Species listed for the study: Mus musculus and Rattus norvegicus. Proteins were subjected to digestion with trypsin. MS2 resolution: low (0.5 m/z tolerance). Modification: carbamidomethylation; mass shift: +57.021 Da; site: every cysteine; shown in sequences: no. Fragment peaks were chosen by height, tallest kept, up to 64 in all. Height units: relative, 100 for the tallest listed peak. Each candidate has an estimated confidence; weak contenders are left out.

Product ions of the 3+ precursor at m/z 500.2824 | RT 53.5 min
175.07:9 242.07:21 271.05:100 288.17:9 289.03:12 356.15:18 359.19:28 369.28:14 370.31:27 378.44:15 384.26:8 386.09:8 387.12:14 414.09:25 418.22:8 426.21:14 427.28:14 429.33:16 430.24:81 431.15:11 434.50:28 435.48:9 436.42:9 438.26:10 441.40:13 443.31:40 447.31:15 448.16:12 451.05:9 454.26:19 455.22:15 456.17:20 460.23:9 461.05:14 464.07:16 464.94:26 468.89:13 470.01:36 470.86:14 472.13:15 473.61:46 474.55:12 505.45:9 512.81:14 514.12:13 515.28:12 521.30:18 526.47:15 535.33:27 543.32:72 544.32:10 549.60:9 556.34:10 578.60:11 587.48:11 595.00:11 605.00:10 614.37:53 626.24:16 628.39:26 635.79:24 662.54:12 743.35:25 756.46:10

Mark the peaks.
mz,ion
175.07,y(1)+ +R
288.17,y(2)+ +L
359.19,y(3)+ +A
430.24,y(4)+ +A
543.32,y(5)+ +I
614.37,y(6)+ +A
743.35,y(7)+ +E
628.39,b(5)+
756.46,b(6)+ +Q
443.31,b(7)++ +E
535.33,b(9)++ +AI
431.15,y(4)+ M+1
544.32,y(5)+ M+1

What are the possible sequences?
KRDDLQEAIAALR (probable); else TLGAARESVAATVPR (unlikely)
Different peptides fit this precursor.

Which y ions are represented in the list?
y1, y2, y3, y4, y5, y6 and y7.